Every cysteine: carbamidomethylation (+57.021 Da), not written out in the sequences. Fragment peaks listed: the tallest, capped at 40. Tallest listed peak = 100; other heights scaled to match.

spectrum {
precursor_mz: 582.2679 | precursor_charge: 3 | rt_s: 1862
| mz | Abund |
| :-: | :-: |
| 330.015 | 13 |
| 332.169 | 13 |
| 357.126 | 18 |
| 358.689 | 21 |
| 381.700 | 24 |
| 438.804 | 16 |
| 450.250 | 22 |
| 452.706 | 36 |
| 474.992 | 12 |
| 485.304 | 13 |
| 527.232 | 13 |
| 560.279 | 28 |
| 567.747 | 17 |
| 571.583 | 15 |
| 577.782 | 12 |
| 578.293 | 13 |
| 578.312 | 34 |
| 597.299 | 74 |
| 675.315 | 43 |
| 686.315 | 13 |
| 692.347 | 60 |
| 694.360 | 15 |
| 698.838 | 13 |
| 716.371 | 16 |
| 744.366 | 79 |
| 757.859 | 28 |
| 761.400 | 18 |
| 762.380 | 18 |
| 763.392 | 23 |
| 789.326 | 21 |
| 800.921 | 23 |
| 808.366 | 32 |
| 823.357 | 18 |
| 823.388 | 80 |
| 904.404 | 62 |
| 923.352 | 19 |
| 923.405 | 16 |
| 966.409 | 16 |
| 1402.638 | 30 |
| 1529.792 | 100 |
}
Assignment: ETIRDFCMNQQFR (prob. 65%) / ETLRDFCMNQQFR (prob. 30%)
Neutral mass: 1743.782 Da
Annotation for the leading candidate: 381.700 b6^2+ | 450.250 y3 | 452.706 b7-18^2+ | 527.232 b8^2+ | 578.312 y4 | 597.299 b5-18 | 675.315 y5-17 | 692.347 y5 | 744.366 b6-18 | 757.859 y11^2+ | 762.380 b6 | 808.366 y12^2+ | 823.388 y6 | 904.404 b7-18 | 966.409 y7-17

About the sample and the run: The sample is from Caulobacter vibrioides NA1000. Experimental condition: strain: NA1000; medium: PYE. The peptides come from proteins digested with trypsin. Instrument of acquisition: timsTOF Pro.